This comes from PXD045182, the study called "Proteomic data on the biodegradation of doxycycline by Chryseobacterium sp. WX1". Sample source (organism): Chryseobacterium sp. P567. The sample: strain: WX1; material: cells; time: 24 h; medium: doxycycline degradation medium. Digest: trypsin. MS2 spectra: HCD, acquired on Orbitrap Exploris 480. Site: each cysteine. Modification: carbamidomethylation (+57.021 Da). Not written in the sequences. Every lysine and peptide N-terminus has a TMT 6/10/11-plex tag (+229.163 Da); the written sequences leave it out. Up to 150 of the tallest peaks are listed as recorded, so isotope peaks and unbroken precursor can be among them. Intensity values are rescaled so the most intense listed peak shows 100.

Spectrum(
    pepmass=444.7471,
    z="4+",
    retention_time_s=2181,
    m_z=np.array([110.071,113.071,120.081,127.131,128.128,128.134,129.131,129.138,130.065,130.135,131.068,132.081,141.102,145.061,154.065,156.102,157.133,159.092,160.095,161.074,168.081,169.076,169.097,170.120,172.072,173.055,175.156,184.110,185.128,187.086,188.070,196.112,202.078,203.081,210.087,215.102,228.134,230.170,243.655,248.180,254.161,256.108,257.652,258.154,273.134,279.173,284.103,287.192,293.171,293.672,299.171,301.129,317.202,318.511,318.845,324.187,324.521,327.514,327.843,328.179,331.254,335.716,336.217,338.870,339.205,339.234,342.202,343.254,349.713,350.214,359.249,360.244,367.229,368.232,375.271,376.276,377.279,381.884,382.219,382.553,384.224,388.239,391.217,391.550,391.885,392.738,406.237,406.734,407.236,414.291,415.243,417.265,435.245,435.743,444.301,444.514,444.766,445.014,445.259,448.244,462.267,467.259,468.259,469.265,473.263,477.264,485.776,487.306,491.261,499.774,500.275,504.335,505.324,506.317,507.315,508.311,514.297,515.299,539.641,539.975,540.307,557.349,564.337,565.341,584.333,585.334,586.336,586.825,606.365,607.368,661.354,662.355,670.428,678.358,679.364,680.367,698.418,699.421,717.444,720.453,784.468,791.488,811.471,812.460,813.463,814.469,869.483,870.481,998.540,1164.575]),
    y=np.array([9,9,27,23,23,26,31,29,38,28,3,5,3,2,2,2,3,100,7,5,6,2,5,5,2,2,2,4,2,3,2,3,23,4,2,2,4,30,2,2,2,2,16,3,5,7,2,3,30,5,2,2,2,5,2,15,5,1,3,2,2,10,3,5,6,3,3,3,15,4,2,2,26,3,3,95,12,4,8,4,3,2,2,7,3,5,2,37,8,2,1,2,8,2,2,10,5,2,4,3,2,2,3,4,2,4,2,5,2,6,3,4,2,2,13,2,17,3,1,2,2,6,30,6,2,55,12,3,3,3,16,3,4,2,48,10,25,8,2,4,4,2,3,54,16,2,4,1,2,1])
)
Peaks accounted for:
immonium H 110.071
immonium F 120.081
tag reporter 127.131
tag reporter 128.128
tag reporter 128.134
tag reporter 129.131
tag reporter 129.138
tag reporter 130.135
DG-CO internal 145.061
AI-CO internal 157.133
immonium W 159.092
immonium W 13C 160.095
DG internal 173.055
AI internal 185.128
VD internal 215.102
IN internal 228.134
cleaved tag 230.170
y2^2 254.161
b2^2 257.652
b2^2 13C 258.154
NW-CO internal 273.134
b3^2 293.171
b3^2 13C 293.672
AIN internal 299.171
NW internal 301.129
a1 339.234
b4^2 349.713
b4^2 13C 350.214
y1-NH3 359.249
b1 367.229
b1 13C 368.232
y1 376.276
y1 13C 377.279
b5^2 406.734
b5^2 13C 407.236
b6-NH3^2 491.261
b6^2 499.774
b6^2 13C 500.275
y2 507.315
b2 514.297
b2 13C 515.299
b7-H2O^2 540.307
y3 564.337
y3 13C 565.341
b3 585.334
b3 13C 586.336
y4-H2O 661.354
y4-H2O 13C 662.355
a4 670.428
y4 679.364
y4 13C 680.367
b4 698.418
b4 13C 699.421
a5 784.468
b5 812.460
b5 13C 813.463
b5 13C2 814.469
b6 998.540
Assignment: HFAINWVDGMK, 0.99
Formula: C77[13C]8H128N18[15N]2O19S; Calculated monoisotopic mass: 1774.9594 Da; Error: -0.1 ppm; Explained intensity: 72%; Backbone bonds with an ion: 10 of 10; Precursor neutral mass: 1774.959 Da